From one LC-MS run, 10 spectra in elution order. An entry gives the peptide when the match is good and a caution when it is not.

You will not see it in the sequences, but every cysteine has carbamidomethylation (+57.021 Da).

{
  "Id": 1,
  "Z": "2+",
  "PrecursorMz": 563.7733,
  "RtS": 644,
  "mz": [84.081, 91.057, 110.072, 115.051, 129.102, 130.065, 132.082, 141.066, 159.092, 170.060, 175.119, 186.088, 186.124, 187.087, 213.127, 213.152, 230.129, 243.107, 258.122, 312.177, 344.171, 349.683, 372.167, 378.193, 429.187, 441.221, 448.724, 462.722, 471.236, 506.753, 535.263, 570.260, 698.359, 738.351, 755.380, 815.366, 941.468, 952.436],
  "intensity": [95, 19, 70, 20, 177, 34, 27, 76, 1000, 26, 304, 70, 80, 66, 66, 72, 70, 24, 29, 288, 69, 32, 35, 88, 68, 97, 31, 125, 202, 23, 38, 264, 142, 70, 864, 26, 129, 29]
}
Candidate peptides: {"GGAWGKEEHR": "99%"}
PTMs: none | Molecular formula: C48H71N17O15 | Calculated mass: 1125.5316 Da | Explained intensity: 87% | Bonds covered: 9 of 9 | From protein: Galectin (DPMN_087444, A0A9D4KST6)
Peak assignments: 159.092 (imm. W); 755.380 (y6); 175.119 (y1); 312.177 (y2); 570.260 (y4); 471.236 (y7(2+)); 698.359 (y5); 941.468 (y7); 462.722 (y7-17(2+)); 441.221 (y3); 84.081 (imm. K-17); 378.193 (y6(2+)); 186.124 (int. GK); 186.088 (b3); 230.129 (int. AW-28); 738.351 (y6-17); 110.072 (imm. H); 344.171 (a4); 429.187 (b5); 535.263 (y9(2+)); 372.167 (b4); 349.683 (y5(2+)); 258.122 (int. AW); 952.436 (b9); 815.366 (b8); 506.753 (y8(2+)); 115.051 (b2)

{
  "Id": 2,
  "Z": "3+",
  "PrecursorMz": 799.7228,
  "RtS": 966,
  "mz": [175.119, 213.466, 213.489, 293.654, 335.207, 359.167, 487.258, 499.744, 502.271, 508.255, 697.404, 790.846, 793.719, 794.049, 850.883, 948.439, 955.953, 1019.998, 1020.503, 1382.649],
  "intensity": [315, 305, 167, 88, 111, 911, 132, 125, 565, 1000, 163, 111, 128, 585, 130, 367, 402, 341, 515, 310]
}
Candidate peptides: {"RSDKPIPENTEDNRQDVNNR": "90%"}
PTMs: none | Molecular formula: C95H157N35O38 | Calculated mass: 2396.1429 Da | Explained intensity: 88% | Bonds covered: 6 of 19 | From protein: Uncharacterized protein (DPMN_185310, A0A9D4DK61)
Peak assignments: 508.255 (y8(2+)); 359.167 (b3); 794.049 (prec-17(3+)); 502.271 (y4); 1020.503 (b9-17); 955.953 (y16(2+)); 948.439 (b16(2+)); 1019.998 (y17(2+)); 175.119 (y1); 1382.649 (b12); 697.404 (b6); 487.258 (b4); 850.883 (y14(2+)); 793.719 (prec-18(3+)); 499.744 (y8-17(2+))

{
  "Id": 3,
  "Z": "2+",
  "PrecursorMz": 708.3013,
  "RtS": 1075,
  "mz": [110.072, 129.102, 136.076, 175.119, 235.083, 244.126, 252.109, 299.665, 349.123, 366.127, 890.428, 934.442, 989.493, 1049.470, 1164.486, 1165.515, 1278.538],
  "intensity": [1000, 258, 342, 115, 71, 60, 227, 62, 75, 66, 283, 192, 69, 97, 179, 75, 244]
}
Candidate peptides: {"HNDDGQATECLR": "90%"}
PTMs: only the fixed ones | Molecular formula: C54H86N20O23S | Calculated mass: 1414.5895 Da | Explained intensity: 64% | Bonds covered: 5 of 11
Peak assignments: 110.072 (imm. H); 1278.538 (y11); 252.109 (b2); 934.442 (y8); 1164.486 (y10); 175.119 (y1); 1049.470 (y9); 349.123 (b3-18); 235.083 (b2-17)

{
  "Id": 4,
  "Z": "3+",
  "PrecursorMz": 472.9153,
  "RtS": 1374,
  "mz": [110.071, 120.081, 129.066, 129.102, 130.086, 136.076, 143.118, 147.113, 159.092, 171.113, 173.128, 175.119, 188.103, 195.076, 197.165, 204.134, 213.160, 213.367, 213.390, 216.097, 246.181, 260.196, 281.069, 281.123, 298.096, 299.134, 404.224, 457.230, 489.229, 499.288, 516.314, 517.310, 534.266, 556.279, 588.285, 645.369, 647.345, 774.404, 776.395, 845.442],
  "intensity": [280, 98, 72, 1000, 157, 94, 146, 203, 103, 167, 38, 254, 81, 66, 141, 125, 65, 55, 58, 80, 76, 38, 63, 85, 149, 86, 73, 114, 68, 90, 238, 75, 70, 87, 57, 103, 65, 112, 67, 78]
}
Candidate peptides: {"KIPTHM(ox)DFVGQK": "90%"}
PTMs: oxidation on M6 | Molecular formula: C63H101N17O18S | Calculated mass: 1415.7231 Da | Explained intensity: 43% | Bonds covered: 3 of 11 | From protein: Signal peptidase complex subunit 1 (DPMN_119604, A0A9D4JS31)
Peak assignments: 129.102 (y1-18); 110.071 (imm. H); 147.113 (y1); 130.086 (y1-17); 457.230 (y8-64(2+)); 120.081 (imm. F); 556.279 (y10-64(2+)); 534.266 (b9-18(2+)); 489.229 (y8(2+)); 776.395 (y7-64); 588.285 (y10(2+))

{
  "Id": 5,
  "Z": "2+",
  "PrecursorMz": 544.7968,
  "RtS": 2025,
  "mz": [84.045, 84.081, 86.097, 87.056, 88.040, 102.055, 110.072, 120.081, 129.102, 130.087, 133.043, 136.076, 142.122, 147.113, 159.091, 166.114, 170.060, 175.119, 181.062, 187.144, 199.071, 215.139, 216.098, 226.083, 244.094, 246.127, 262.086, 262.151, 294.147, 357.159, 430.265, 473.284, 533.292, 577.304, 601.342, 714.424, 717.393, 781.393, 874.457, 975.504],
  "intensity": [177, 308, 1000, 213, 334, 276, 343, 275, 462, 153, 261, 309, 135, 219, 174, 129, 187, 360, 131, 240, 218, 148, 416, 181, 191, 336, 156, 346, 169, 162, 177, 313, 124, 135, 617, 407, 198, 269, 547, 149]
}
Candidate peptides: {"ITCIQGQIR": "99%"}
PTMs: only the fixed ones | Molecular formula: C45H81N15O14S | Calculated mass: 1087.5808 Da | Explained intensity: 40% | Bonds covered: 6 of 8
Peak assignments: 86.097 (imm. L/I); 601.342 (y5); 874.457 (y7); 714.424 (y6); 175.119 (y1); 473.284 (y4); 133.043 (imm. C(cam)); 187.144 (a2); 84.045 (imm. Q-17); 357.159 (b3-18); 975.504 (y8); 215.139 (b2)

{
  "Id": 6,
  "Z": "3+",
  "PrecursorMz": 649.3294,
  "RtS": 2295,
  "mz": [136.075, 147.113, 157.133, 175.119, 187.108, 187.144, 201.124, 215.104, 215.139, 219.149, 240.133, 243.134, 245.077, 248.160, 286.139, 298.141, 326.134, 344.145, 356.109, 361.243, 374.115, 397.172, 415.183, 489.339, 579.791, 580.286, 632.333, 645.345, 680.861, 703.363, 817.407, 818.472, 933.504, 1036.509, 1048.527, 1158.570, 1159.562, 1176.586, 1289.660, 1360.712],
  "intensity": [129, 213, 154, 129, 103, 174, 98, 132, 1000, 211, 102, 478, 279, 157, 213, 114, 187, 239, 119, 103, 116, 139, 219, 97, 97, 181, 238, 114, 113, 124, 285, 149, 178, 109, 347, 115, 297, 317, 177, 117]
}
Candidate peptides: {"LEEDVAIQDDSNQKLTK": "99%"}
PTMs: none | Molecular formula: C81H136N22O33 | Calculated mass: 1944.9640 Da | Explained intensity: 72% | Bonds covered: 11 of 16 | From protein: Myosin motor domain-containing protein (DPMN_026642, A0A9D4RDQ0)
Peak assignments: 215.139 (a2); 243.134 (b2); 1048.527 (y9); 1176.586 (y10); 1159.562 (y10-17); 245.077 (int. ED); 344.145 (int. EDV); 415.183 (int. EDVA); 286.139 (int. DVA); 147.113 (y1); 326.134 (int. EDV-18); 580.286 (y10-17(2+)); 933.504 (y8); 1289.660 (y11); 248.160 (y2); 818.472 (y7); 215.104 (int. DV); 1360.712 (y12); 1158.570 (y10-18); 645.345 (y11(2+)); 680.861 (y12(2+)); 361.243 (y3); 187.108 (int. DV-28); 579.791 (y10-18(2+)); 489.339 (y4)

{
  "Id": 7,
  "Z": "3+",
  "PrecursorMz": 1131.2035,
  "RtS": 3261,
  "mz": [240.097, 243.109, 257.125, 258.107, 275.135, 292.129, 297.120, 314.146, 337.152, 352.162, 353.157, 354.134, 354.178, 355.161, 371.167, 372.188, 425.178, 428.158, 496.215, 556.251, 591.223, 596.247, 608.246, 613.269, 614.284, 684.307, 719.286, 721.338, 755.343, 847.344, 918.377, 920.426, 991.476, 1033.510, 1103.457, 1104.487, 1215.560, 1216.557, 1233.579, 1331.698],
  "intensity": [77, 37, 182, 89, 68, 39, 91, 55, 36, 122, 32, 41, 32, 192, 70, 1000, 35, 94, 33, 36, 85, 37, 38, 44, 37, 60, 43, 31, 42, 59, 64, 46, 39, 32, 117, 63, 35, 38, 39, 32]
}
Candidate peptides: {"QQGMYQQANAILAQHQQQQAAAGGQQGGQPQQ": "60%"}
Peak assignments: 372.188 (y3); 355.161 (y3-17); 257.125 (b2); 1103.457 (b10-17); 428.158 (b4-17); 297.120 (b3-17); 258.107 (y2-17); 591.223 (b5-17); 240.097 (b2-17); 371.167 (int. GGQQ); 275.135 (y2); 918.377 (b8-17); 847.344 (b7-17); 314.146 (b3); 719.286 (b6-17); 1233.579 (b11); 292.129 (int. YQ); 1216.557 (b11-18 iso1); 608.246 (b5); 243.109 (int. GGQ); 614.284 (y6); 1215.560 (b11-18); 354.178 (y3-18)

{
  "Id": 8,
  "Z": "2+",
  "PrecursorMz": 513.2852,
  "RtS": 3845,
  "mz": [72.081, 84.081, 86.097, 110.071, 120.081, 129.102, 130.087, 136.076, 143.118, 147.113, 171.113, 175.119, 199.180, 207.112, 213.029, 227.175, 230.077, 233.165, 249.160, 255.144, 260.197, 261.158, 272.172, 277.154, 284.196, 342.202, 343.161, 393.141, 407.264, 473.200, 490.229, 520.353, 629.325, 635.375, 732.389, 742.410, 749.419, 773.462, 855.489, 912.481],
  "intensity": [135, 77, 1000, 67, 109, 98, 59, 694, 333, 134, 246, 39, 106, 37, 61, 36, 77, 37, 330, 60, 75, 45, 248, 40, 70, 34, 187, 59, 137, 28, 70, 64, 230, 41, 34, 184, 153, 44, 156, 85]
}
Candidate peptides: {"LYNDIFLK": "99%"}
PTMs: none | Molecular formula: C50H76N10O13 | Calculated mass: 1024.5593 Da | Explained intensity: 63% | Bonds covered: 7 of 7 | From protein: Succinate--CoA ligase [ADP-forming] subunit beta, mitochondrial (DPMN_137874, A0A9D4G698)
Peak assignments: 86.097 (imm. L/I); 136.076 (imm. Y); 249.160 (a2); 343.161 (int. NDI); 749.419 (y6); 407.264 (y3); 147.113 (y1); 120.081 (imm. F); 129.102 (y1-18); 912.481 (y7); 230.077 (int. ND); 84.081 (imm. K-17); 260.197 (y2); 490.229 (int. NDIF); 520.353 (y4); 393.141 (int. YND); 130.087 (y1-17); 261.158 (int. IF); 635.375 (y5); 277.154 (b2); 233.165 (int. IF-28); 732.389 (y6-17)

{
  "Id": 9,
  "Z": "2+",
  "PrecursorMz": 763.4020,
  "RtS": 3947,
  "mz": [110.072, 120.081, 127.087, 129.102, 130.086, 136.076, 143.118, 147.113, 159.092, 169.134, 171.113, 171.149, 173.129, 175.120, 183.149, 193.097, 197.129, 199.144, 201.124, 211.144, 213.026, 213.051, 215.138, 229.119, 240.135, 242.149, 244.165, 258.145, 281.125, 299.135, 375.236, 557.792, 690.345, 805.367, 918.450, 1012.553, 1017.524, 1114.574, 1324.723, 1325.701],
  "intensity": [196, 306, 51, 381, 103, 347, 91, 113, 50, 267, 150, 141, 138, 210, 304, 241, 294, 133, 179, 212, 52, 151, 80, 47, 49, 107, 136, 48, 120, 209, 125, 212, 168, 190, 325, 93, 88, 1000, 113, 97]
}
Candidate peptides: {"NSPLPVIDEADISR": "90%"}
PTMs: none | Molecular formula: C65H108N18O24 | Calculated mass: 1524.7784 Da | Explained intensity: 38% | Bonds covered: 9 of 13 | From protein: Phorbol-ester/DAG-type domain-containing protein (DPMN_114631, A0A9D4KKF4)
Peak assignments: 1114.574 (y10); 918.450 (y8); 557.792 (y10(2+)); 175.120 (y1); 299.135 (b3); 805.367 (y7); 690.345 (y6); 375.236 (y3); 281.125 (b3-18); 1324.723 (y12); 1017.524 (y9)

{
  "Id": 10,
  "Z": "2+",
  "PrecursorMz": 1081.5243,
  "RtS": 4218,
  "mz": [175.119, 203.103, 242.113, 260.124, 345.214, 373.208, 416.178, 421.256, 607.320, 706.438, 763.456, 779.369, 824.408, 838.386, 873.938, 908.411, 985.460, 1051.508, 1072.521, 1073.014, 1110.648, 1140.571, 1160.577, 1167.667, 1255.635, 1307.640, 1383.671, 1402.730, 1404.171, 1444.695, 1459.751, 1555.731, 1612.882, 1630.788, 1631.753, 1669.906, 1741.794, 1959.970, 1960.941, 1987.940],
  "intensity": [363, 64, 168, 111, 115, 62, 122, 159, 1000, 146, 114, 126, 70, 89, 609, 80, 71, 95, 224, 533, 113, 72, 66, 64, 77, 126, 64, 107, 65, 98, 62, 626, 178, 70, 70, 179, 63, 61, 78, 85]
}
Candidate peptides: {"VSNDVWHFLREGDGEFVR": "99%"}
PTMs: none | Molecular formula: C97H140N28O29 | Calculated mass: 2161.0341 Da | Explained intensity: 70% | Bonds covered: 9 of 17 | From protein: phosphoenolpyruvate carboxykinase (GTP) (DPMN_174514, A0A9D4E6I1)
Peak assignments: 607.320 (y5); 1555.731 (b13); 873.938 (y14(2+)); 1073.014 (prec-17(2+)); 175.119 (y1); 1072.521 (prec-18(2+)); 421.256 (y3); 779.369 (y7); 1307.640 (y11-17); 416.178 (b4); 1444.695 (y12-17); 838.386 (b7); 1987.940 (b17); 908.411 (y8); 985.460 (b8); 824.408 (y13(2+)); 1630.788 (y13-17); 1160.577 (y10-17); 1383.671 (b11); 1741.794 (b15)

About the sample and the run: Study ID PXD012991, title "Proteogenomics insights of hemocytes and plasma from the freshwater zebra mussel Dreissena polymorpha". The sample material stems from Dreissena polymorpha. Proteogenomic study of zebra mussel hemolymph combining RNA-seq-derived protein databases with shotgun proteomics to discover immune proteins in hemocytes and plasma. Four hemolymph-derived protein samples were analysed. Proteins run briefly into SDS-PAGE, excised as a single band, trypsin digested; peptides analysed by LC-MS/MS on a Q Exactive HF. Digest: trypsin.